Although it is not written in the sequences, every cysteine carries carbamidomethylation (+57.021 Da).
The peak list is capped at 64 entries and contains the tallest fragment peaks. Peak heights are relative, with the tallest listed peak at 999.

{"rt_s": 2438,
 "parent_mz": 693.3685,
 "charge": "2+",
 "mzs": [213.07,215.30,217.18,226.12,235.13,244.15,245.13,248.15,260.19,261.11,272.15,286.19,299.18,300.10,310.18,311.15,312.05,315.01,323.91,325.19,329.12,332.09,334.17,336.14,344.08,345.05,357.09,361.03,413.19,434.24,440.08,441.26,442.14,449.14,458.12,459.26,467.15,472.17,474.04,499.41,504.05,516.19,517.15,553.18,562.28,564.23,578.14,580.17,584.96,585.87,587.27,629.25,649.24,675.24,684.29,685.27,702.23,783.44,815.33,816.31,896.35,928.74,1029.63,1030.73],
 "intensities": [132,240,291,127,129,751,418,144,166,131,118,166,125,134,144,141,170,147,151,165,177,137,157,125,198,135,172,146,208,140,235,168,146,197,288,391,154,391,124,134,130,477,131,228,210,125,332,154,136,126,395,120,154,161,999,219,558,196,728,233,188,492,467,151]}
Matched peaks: 226.12 = b3-H2O | 244.15 = b3 | 248.15 = y2 | 329.12 = a4 | 357.09 = b4 | 440.08 = b5-H2O | 458.12 = b5 | 459.26 = y4 | 516.19 = y5 | 517.15 = y5 13C | 553.18 = b6-H2O | 587.27 = y6 | 702.23 = y7 | 815.33 = y8 | 816.31 = y8 13C | 1029.63 = y10 | 1030.73 = y10 13C
Proposed sequence: GDALTLIDAGPNTK [0.99]
Elemental formula: C59H100N16O22
Cleavages seen: 9 of 13
Protein: Probable metallo-hydrolase YqjP (yqjP, P54553)
Position in protein: 27-40
Taxon: Bacillus subtilis
Neutral mass: 1384.722 Da
Residues the ladder does not order: G1-A3, P11-N12, T13-K14

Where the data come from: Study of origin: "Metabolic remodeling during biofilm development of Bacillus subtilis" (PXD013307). The sample was sourced from Bacillus subtilis subsp. subtilis NCIB 3610 = ATCC 6051 = DSM 10. Sample conditions: strain: NCIB 3610; material: pellicle biofilm cells; time: 32 h. The protease used was trypsin. Fragmentation method: HCD. Fragment m/z values are accurate only to about 0.5.